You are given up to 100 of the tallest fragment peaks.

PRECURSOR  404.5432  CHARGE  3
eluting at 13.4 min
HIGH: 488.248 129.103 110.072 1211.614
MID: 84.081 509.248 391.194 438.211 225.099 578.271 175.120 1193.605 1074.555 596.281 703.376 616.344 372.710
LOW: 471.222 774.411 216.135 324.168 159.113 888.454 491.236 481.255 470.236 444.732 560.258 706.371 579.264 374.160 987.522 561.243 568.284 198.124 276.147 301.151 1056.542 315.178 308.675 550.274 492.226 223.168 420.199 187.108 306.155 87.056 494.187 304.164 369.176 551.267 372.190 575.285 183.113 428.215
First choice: HSVNASKPSER, almost certain
Calculated mass: 1210.6054 Da; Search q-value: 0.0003; Protein's organism: Homo sapiens; Measured neutral mass: 1210.608 Da; Order taken from the database: none
Peaks accounted for:
m/z 84.08: imm K-NH3
m/z 87.06: imm N
m/z 110.07: imm H
m/z 159.11: int SV-CO
m/z 175.12: y(1)
m/z 187.11: int SV
m/z 198.12: int SK-H2O
m/z 216.14: int SK
m/z 225.10: b(2)
m/z 301.15: int SVN
m/z 304.16: y(2)
m/z 306.16: b(3)-H2O
m/z 308.68: y(5)++
m/z 324.17: b(3)
m/z 372.19: int SVNA
m/z 391.19: y(3)
m/z 420.20: b(4)-H2O
m/z 438.21: b(4)
m/z 444.73: y(8)++
m/z 470.24: y(4)-H2O
m/z 471.22: y(4)-NH3
m/z 481.26: a(5)
m/z 488.25: y(4)
m/z 491.24: b(5)-H2O
m/z 492.23: b(5)-NH3
m/z 509.25: b(5)
m/z 568.28: a(6)
m/z 578.27: b(6)-H2O
m/z 596.28: b(6)
m/z 616.34: y(5)
m/z 703.38: y(6)
m/z 706.37: b(7)-H2O
m/z 774.41: y(7)
m/z 888.45: y(8)
m/z 987.52: y(9)
m/z 1056.54: y(10)-H2O
m/z 1074.56: y(10)
m/z 1211.61: p

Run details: This sample is of Homo sapiens origin. Experimental condition: extract: MHC class I immunoprecipitated peptides. Undigested sample; no protease applied. The mass spectrometer was orbitrap.